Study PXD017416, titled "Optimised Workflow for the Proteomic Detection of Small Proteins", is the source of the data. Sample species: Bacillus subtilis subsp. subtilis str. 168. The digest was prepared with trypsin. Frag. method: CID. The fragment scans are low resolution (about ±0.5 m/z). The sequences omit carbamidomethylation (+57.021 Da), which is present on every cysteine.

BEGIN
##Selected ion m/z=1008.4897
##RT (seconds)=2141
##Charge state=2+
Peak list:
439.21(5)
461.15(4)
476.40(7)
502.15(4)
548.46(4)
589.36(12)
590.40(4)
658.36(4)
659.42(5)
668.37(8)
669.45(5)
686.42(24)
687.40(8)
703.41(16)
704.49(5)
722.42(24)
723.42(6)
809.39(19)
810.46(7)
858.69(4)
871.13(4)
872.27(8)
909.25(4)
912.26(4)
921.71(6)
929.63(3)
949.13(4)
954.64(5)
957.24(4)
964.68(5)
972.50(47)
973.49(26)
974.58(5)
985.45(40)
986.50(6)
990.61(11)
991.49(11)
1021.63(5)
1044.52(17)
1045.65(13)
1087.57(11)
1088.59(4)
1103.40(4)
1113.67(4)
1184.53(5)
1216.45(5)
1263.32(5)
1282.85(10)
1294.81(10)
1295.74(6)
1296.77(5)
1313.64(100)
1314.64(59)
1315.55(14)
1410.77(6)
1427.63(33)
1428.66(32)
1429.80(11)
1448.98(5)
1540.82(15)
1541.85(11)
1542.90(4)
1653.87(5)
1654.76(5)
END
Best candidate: KAYLLNPEDYSPGETYR 99%
Calculated mass: 2014.9636 Da | Error: +0.6 ppm | Bond coverage: 10 of 16 | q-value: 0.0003 | Source protein: Uncharacterized protein YfhH (yfhH, O31576) | Protein positions: 47-63 | Precursor neutral mass: 2014.965 Da | Peptide ends: one end was not made by the enzyme
Fragment matches: 439.21 y3 | 476.40 b4 | 589.36 b5 | 590.40 b5 13C | 686.42 b6-17 | 687.40 b6-17 13C | 703.41 b6 | 722.42 y6 | 723.42 y6 13C | 809.39 y7 | 810.46 y7 13C | 929.63 b8 | 954.64 y8-18 | 972.50 y8 | 973.49 y8 13C | 1044.52 b9 | 1045.65 b9 13C | 1087.57 y9 | 1088.59 y9 13C | 1216.45 y10 | 1294.81 b11 | 1313.64 y11 | 1314.64 y11 13C | 1427.63 y12 | 1428.66 y12 13C | 1540.82 y13 | 1541.85 y13 13C | 1653.87 y14 | 1654.76 y14 13C